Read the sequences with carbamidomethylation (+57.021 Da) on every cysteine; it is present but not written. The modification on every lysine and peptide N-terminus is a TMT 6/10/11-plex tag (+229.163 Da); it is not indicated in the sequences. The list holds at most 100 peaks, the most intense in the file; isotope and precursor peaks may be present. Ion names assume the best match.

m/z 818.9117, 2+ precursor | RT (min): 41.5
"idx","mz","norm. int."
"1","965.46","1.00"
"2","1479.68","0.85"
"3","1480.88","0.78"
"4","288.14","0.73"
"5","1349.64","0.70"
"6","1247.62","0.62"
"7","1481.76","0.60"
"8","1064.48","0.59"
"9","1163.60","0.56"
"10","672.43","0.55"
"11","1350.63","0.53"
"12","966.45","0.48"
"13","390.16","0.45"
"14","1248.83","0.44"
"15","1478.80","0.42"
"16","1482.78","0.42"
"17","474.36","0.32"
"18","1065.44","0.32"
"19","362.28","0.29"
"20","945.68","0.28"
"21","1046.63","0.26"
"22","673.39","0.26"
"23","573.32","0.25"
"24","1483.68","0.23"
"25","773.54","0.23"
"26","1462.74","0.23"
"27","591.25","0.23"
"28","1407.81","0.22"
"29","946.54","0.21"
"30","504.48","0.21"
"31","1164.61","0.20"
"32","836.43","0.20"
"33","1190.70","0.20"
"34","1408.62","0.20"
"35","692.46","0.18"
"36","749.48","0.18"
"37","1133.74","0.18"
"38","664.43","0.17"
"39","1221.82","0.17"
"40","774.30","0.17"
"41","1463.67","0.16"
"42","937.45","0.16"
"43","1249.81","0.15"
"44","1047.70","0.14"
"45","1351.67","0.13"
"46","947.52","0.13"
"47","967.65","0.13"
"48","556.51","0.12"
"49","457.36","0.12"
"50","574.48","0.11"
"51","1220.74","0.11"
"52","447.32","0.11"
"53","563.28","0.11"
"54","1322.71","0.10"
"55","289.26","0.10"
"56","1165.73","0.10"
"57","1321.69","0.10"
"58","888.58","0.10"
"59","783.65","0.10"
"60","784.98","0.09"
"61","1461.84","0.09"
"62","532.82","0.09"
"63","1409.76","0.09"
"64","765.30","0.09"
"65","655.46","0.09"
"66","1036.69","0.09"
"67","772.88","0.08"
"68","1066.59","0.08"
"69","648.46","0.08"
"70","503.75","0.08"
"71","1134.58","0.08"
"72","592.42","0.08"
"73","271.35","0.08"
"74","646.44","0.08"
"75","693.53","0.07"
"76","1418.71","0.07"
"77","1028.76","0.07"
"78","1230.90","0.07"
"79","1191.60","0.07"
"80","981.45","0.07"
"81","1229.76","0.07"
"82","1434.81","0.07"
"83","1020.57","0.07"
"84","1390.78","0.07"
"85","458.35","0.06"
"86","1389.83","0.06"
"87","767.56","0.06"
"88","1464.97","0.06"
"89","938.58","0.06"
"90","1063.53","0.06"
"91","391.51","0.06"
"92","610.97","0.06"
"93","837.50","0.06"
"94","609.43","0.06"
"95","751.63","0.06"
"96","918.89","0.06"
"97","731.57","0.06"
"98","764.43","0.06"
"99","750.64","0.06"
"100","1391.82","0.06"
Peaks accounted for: 271.35 is y2-NH3, 288.14 is y2, 362.28 is a1, 390.16 is b1, 447.32 is b2, 474.36 is y4, 563.28 is a4, 573.32 is y5 or b4-H2O, 591.25 is b4, 592.42 is b4 M+1, 655.46 is y6-NH3, 664.43 is a5, 672.43 is y6, 673.39 is y6 M+1, 692.46 is b5, 693.53 is b5 M+1, 749.48 is b6, 750.64 is b6 M+1, 836.43 is b7, 837.50 is b7 M+1, 888.58 is y8, 937.45 is a8, 965.46 is b8, 966.45 is b8 M+1, 1046.63 is y10, 1047.70 is y10 M+1, 1064.48 is b9, 1065.44 is b9 M+1, 1133.74 is y11, 1134.58 is y11 M+1, 1163.60 is b10, 1164.61 is b10 M+1, 1190.70 is y12, 1191.60 is y12 M+1, 1220.74 is b11, 1229.76 is y13-H2O, 1247.62 is y13, 1321.69 is a12, 1349.64 is b12, 1350.63 is b12 M+1, 1434.81 is a13, 1462.74 is b13, 1463.67 is b13 M+1
Putative peptide: CGGSTGSEVVGELR
Assignment confidence: 99%
Mass error: -0.0 ppm

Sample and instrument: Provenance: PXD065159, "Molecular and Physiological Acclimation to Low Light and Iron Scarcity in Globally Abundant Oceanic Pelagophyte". The sample was obtained from Pelagomonas calceolata. Sample details: strain: CCMP1756; material: cells; medium: Aquil synthetic seawater; mixed conditions: iron replete, deplete and resupply at high and low light, day and night, plus pooled reference; fraction: 9. The proteins had been digested by trypsin. Which instrument and fragmentation? LTQ Orbitrap Velos and CID. Fragment m/z values are accurate only to about 0.5.